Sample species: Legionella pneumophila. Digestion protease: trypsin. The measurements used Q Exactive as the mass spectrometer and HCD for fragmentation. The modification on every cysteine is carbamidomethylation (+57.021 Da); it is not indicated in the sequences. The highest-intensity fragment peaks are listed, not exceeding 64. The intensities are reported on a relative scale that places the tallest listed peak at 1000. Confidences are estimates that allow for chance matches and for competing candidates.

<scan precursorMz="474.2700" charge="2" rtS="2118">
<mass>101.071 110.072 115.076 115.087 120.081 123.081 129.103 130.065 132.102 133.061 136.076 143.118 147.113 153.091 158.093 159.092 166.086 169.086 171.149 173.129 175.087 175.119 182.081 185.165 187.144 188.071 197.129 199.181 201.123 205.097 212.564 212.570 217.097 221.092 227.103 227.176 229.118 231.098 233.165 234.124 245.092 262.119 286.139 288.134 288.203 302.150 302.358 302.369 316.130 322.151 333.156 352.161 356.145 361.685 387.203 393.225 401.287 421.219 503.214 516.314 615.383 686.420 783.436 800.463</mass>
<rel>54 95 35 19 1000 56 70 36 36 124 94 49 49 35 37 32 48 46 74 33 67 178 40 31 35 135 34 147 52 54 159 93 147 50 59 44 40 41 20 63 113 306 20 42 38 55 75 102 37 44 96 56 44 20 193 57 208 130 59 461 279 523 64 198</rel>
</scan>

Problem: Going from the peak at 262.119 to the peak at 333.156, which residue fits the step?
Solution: Measured gap 71.037 versus residue mass 71.037: a match to alanine (A).

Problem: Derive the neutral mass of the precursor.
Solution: 946.525 Da, where the mass equals 2 times (m/z − 1.00728).

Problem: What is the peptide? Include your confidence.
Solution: FNAVDLIR
Conf.: almost certain, 99%

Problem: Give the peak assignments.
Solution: 175.119 is y1, 288.203 is y2, 401.287 is y3, 516.314 is y4, 615.383 is y5, 686.420 is y6, 800.463 is y7, 262.119 is b2, 333.156 is b3, 158.093 is y1-NH3, 783.436 is y7-NH3, 245.092 is b2-NH3, 316.130 is b3-NH3, 234.124 is a2, 199.181 is internal LI-CO, 201.123 is internal DL-CO, 227.176 is internal LI, 229.118 is internal DL, 286.139 is internal AVD, 120.081 is imm(F)

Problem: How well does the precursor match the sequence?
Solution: Error +1.9 ppm vs. calculated m/z 474.2691.

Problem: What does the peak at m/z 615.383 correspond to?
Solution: m/z 615.383 represents y5, namely the last 5 residues (VDLIR), charge 1+.

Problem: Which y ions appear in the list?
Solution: y1, y2, y3, y4, y5, y6 and y7.